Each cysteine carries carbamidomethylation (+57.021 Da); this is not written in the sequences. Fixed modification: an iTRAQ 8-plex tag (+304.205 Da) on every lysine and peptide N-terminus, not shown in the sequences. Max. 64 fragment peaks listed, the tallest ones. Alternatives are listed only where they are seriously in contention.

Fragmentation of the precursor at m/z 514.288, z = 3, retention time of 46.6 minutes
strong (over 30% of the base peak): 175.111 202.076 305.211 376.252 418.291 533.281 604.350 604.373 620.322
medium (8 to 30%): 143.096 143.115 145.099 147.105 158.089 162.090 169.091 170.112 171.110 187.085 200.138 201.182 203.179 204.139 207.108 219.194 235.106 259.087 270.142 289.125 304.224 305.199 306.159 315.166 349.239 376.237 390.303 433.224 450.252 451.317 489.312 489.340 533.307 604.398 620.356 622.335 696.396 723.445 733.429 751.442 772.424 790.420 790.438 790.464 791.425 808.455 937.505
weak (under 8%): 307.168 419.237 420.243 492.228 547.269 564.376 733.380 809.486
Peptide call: IADFGLSNIMR (secure, 99%)
Mods: only the fixed ones
Chemical formula: C61[13C]7H113N18[15N]O19S
Matched intensity: 38%
Bond coverage: 9 of 10
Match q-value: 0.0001
Neutral mass: 1539.842 Da
Marked peaks:
mz,ion
305.211,cleaved tag
306.159,y2
315.166,int(LSN)
390.303,a1
418.291,b1
419.237,y3
489.340,b2
533.281,y4
604.350,b3
620.322,y5
733.429,b4-H2O
751.442,b4
772.424,y7-H2O
790.420,y7
790.438,b5-H2O
808.455,b5
937.505,y8

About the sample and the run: The sample was prepared from Arachis hypogaea. The sample: run type: fraction series; material: shell; extract: high-pH reversed-phase peptide fraction; itraq channels: mixed treatment conditions. Protease for the digest: trypsin. The mass spectrometer was TripleTOF 5600.